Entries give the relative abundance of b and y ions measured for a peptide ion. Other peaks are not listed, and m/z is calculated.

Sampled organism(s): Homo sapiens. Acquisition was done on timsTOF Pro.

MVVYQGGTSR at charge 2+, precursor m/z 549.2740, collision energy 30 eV
231.116:240 [b2+] 330.185:216 [b3+] 420.220:85 [y4+]
477.242:672 [y5+] 493.248:115 [b4+] 605.300:851 [y6+]
621.307:102 [b5+] 735.349:143 [b7+] 768.363:773 [y7+]
836.397:117 [b8+] 867.432:999 [y8+] 966.500:343 [y9+]

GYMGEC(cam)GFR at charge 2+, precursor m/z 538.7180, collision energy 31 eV
379.209:496 [y3+] 539.240:394 [y4+] 668.282:656 [y5+]
725.304:999 [y6+] 856.344:715 [y7+]

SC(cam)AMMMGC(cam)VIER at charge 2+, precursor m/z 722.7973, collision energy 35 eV
248.070:988 [b2+] 304.162:397 [y2+] 319.107:449 [b3+]
417.246:721 [y3+] 450.148:494 [b4+] 516.314:318 [y4+]
581.188:165 [b5+] 712.229:363 [b6+] 733.366:959 [y6+]
864.407:999 [y7+] 995.447:267 [y8+] 1126.488:352 [y9+]
1197.525:522 [y10+]

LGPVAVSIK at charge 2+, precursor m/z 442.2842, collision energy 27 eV
347.229:861 [y3+] 367.234:715 [b4+] 438.271:379 [b5+]
446.297:422 [y4+] 517.334:999 [y5+] 537.340:542 [b6+]
616.403:680 [y6+] 624.372:525 [b7+] 713.456:439 [y7+]
770.477:500 [y8+]

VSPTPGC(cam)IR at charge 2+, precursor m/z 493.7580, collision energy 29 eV
288.203:688 [y2+] 505.255:730 [y4+] 602.308:999 [y5+]
703.356:209 [y6+] 800.408:407 [y7+] 887.440:419 [y8+]

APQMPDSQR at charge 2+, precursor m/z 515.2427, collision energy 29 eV
297.156:704 [b3+] 390.210:468 [y3+] 428.196:570 [b4+]
505.237:474 [y4+] 525.249:864 [b5+] 602.289:916 [y5+]
733.330:999 [y6+] 861.388:423 [y7+] 958.441:455 [y8+]

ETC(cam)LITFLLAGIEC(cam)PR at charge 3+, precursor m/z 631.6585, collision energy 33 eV
391.128:595 [b3+] 504.212:602 [b4+] 561.245:610 [y4+]
674.329:999 [y5+] 718.344:450 [b6+] 731.350:640 [y6+]
802.388:602 [y7+] 865.412:549 [b7+] 915.472:359 [y8+]
1028.556:686 [y9+]

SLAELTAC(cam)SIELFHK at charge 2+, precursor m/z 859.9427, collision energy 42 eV
272.160:517 [b3+] 284.172:735 [y2+] 401.203:924 [b4+]
431.240:494 [y3+] 514.287:350 [b5+] 544.324:327 [y4+]
615.335:620 [b6+] 673.367:482 [y5+] 786.451:212 [y6+]
873.483:425 [y7+] 1033.514:465 [y8+] 1104.551:729 [y9+]
1175.561:999 [b11+] 1205.598:637 [y10+] 1318.682:390 [y11+]
1447.725:138 [y12+] 1518.762:408 [y13+]